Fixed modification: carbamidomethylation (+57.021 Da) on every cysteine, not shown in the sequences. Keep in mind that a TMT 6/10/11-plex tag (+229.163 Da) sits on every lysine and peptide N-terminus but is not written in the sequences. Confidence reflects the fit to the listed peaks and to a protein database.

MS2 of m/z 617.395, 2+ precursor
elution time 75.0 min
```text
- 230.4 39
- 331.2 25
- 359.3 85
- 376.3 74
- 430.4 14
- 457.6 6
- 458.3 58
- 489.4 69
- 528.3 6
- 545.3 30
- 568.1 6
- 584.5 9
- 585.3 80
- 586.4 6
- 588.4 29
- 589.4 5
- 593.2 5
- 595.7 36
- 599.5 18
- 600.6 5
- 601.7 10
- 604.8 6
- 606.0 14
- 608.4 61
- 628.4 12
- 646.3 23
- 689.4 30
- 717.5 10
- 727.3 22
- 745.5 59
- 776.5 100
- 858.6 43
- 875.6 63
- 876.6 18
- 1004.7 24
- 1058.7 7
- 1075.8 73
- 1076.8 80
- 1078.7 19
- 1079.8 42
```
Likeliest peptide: EVSTVIK
Estimated probability: 0.99
Elemental formula: C50[13C]8H102N10[15N]2O16 | Monoisotopic mass: 1232.7746 Da | Matched intensity: 63% | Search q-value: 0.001 | Source protein: Uncharacterized protein (PAPYR_10427, A0ABQ8U616) | Protein positions: 130-136 | Organism: Paratrimastix pyriformis | Precursor neutral mass: 1232.775 Da
Peak labels: 376.3 [y1+] | 489.4 [y2+] | 588.4 [y3+] | 689.4 [y4+] | 776.5 [y5+] | 875.6 [y6+] | 359.3 [b1+] | 458.3 [b2+] | 545.3 [b3+] | 646.3 [b4+] | 745.5 [b5+] | 858.6 [b6+] | 528.3 [b3-NH3+] | 628.4 [b4-H2O+] | 727.3 [b5-H2O+] | 331.2 [a1+] | 430.4 [a2+] | 717.5 [a5+] | 608.4 [precursor-H2O++] | 589.4 [y3+ isotope] | 876.6 [y6+ isotope]

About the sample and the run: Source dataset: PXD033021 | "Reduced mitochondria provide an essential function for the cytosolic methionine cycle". Taxon: Paratrimastix pyriformis. Sample conditions: material: cells; tmt channels: differential centrifugation subcellular fractions (LOPIT). Digest: trypsin. Recorded with CID fragmentation (instrument: Orbitrap Fusion). Expect fragment mass errors of up to 0.5 m/z.